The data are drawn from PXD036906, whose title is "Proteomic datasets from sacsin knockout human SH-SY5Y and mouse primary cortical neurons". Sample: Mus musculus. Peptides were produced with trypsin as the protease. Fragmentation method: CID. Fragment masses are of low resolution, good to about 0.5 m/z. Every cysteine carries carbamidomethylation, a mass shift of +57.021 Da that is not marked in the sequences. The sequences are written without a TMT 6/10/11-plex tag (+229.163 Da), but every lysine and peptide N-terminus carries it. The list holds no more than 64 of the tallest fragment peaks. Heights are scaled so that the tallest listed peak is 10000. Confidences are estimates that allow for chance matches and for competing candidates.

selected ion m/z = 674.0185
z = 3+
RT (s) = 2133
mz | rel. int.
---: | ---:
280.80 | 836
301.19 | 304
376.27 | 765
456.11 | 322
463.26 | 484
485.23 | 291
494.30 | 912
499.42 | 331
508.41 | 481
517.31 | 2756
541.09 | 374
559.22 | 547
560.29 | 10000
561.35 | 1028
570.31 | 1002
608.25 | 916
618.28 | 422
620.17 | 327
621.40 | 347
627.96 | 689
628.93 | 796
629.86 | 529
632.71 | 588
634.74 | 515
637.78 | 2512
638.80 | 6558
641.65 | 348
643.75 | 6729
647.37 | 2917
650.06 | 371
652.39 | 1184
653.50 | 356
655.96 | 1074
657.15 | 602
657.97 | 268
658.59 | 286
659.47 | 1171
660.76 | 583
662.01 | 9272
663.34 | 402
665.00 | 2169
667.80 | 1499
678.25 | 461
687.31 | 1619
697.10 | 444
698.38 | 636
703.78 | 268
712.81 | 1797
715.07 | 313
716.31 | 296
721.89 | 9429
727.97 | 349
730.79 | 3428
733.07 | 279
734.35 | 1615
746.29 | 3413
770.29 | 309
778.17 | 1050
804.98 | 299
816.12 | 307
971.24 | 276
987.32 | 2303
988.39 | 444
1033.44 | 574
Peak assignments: 376.27: y1 +K, 463.26: y2 +S, 560.29: y3 +P, 280.80: y3^2, 647.37: y4 +S, 734.35: y5 +S, 1033.44: y8 +PMA, 517.31: y8^2, 637.78: y11^2 +PGS, 301.19: b1 +A, 485.23: b3 +PS, 746.29: b6 +SSS, 987.32: b9 +PGS, 494.30: b9^2, 608.25: b11^2 +PM, 643.75: b12^2 +A, 687.31: b13^2 +S, 730.79: b14^2 +S, 721.89: b14-H2O^2, 561.35: y3 isotope, 988.39: b9 isotope
Sequences that fit:
1. APSSSSPGSPMASSPSK (prob. 99%)
Elemental formula: C79[13C]8H144N20[15N]2O30S
Calculated monoisotopic mass: 2019.0349 Da
Error: -0.6 ppm
Explained intensity: 57%
Species: Mus musculus
Precursor neutral mass: 2019.034 Da